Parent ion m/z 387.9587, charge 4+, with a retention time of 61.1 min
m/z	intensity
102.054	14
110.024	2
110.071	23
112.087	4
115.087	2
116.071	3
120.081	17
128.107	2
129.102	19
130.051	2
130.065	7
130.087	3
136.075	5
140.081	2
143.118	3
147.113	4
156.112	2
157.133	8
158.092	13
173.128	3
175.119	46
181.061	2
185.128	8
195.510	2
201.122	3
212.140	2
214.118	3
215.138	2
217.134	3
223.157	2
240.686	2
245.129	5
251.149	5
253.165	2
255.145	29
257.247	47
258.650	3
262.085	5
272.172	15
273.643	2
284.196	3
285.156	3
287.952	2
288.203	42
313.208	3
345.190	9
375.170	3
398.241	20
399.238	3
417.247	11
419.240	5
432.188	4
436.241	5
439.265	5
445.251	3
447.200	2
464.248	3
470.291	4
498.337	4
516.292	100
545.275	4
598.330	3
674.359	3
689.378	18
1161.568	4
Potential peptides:
  KYFIHISNEELR: 0.99
Formula: C71H109N19O20
Error: -2.5 ppm
Explained intensity: 36%
Bonds covered: 6 of 11
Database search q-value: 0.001
From protein: AT05261p (CG31652, Q58CJ1)
Observed mass: 1547.806 Da
Stretches of unproven order: K1-H5, I6-S7
Fragment annotation: [(102.05, "immonium E"), (110.07, "immonium H"), (112.09, "immonium R-NH3"), (120.08, "immonium F"), (136.08, "immonium Y"), (158.09, "y1-NH3"), (175.12, "y1"), (273.64, "y4^2"), (288.20, "y2"), (345.19, "b5^2"), (399.24, "y3-H2O"), (417.25, "y3"), (436.24, "b7-H2O^2"), (445.25, "b7^2"), (689.38, "b5")]

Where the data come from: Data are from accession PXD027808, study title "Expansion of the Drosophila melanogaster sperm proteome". Taxonomy: Drosophila melanogaster. The sample: strain: w1118; material: sperm from seminal vesicles; time: 7 days old; medium: cornmeal medium. The protease used was trypsin. The peptides were measured on Q Exactive.